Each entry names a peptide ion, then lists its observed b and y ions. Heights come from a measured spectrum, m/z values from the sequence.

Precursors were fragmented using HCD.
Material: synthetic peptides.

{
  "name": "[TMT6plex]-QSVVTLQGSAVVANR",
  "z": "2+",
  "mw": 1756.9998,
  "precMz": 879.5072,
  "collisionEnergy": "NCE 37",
  "mz": [175.1190,289.1619,358.2288,360.1990,387.2169,445.2608,459.2674,544.3292,558.3358,629.3729,643.3976,716.4050,744.4453,773.4265,857.5294,901.4850,985.5880,1014.5691,1042.6094,1115.6167,1129.6415,1200.6786,1214.6852,1299.7469,1313.7535,1398.8154,1400.7856,1469.8525],
  "rel": [55,10,97,16,3,100,17,93,8,10,77,9,60,33,34,29,16,26,7,48,8,9,41,7,16,3,37,1],
  "ann": ["y1","y2","b1","y3","y8++","b2","y4","b3","y5","y6","b4","y7","b5","y8","b6","y9","b7","y10","b8","y11","b9","b10","y12","b11","y13","b12","y14","b13"]
}

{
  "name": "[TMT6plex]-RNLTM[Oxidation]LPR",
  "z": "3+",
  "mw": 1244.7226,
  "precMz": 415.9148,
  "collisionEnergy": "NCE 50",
  "mz": [136.5895,175.1190,193.6393,250.6608,272.1717,307.2028,357.7266,385.2558,386.2713,500.3142,613.3983,714.4460],
  "rel": [1,100,65,47,84,9,15,22,12,9,4,5],
  "ann": ["y2++","y1","b1++","b2++","y2","b3++","b4++","y3","b1","b2","b3","b4"]
}

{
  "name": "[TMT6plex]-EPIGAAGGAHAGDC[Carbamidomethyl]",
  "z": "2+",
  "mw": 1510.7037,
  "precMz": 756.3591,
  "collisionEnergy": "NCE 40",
  "mz": [179.0485,294.0754,351.0969,359.2128,422.1340,456.2656,545.7958,559.1929,569.3496,581.3143,609.8251,626.3711,630.2300,667.3386,687.2515,697.4082,744.2729,768.4453,815.3101,825.4668,882.4882,886.3472,943.3687,953.5254,1056.4528,1090.5842,1153.5055],
  "rel": [22,14,4,100,6,15,23,28,21,5,4,31,4,6,3,49,6,22,3,16,65,1,5,81,1,1,4],
  "ann": ["y1","y2","y3","b1","y4","b2","b10++","y5","b3","b11++","b12++","b4","y6","b13++","y7","b5","y8","b6","y9","b7","b8","y10","y11","b9","y12","b10","y13"]
}

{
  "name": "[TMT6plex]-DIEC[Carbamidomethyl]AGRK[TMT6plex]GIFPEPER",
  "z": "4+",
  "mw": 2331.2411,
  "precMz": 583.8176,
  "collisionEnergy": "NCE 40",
  "mz": [175.1190,304.1616,314.1585,345.1971,387.6927,401.2143,458.2812,463.5955,482.6027,516.2607,520.2974,529.3052,530.2569,569.3202,582.6488,587.3238,601.6711,625.6630,627.3097,644.6853,651.3744,663.3577,677.0362,720.0504,723.4004,747.3544,757.9357,774.3781,779.9424,818.3916,873.4695,887.4622,937.9908,944.4836,966.5243],
  "rel": [100,3,8,31,2,73,15,2,4,4,11,4,4,21,8,23,5,2,29,34,7,12,4,15,1,6,4,9,2,2,2,3,1,5,1],
  "ann": ["y1","y2","y5++","b1","y6++","y3","b2","b8+++","b9+++","b7++","b10+++","y12+++","y4","b11+++","y13+++","b3","b12+++","y14+++","y5","b13+++","y9++","y15+++","b14+++","b15+++","b9++","b4","y11++","y6","b10++","b5","y13++","y7","y14++","y8","b13++"]
}

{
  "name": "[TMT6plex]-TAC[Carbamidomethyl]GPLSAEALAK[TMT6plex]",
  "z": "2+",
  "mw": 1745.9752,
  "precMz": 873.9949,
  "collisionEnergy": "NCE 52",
  "mz": [331.2179,376.2757,402.2550,447.3128,560.3969,562.2856,619.3071,631.4340,716.3599,760.4766,829.4440,916.4760,987.5131,1116.5557],
  "rel": [100,35,54,20,5,39,43,4,5,1,7,7,2,2],
  "ann": ["b1","y1","b2","y2","y3","b3","b4","y4","b5","y5","b6","b7","b8","b9"]
}

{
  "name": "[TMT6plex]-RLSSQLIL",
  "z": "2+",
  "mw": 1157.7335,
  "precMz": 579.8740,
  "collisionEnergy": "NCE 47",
  "mz": [132.1019,245.1860,337.2133,386.2713,401.2426,457.7847,499.3554,586.3874,673.4194,773.4767,801.4780,914.5621],
  "rel": [9,7,26,11,100,9,2,4,28,43,48,4],
  "ann": ["y1","y2","b4++","b1","b5++","b6++","b2","b3","b4","y7","b5","b6"]
}

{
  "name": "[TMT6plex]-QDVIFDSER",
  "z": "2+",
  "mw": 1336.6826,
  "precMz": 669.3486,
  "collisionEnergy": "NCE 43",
  "mz": [175.1190,304.1616,358.2288,391.1936,473.2557,506.2205,572.3242,653.2889,685.4082,766.3730,865.4414,947.5035,980.4683],
  "rel": [75,6,18,44,100,4,34,2,12,4,8,4,2],
  "ann": ["y1","y2","b1","y3","b2","y4","b3","y5","b4","y6","y7","b6","y8"]
}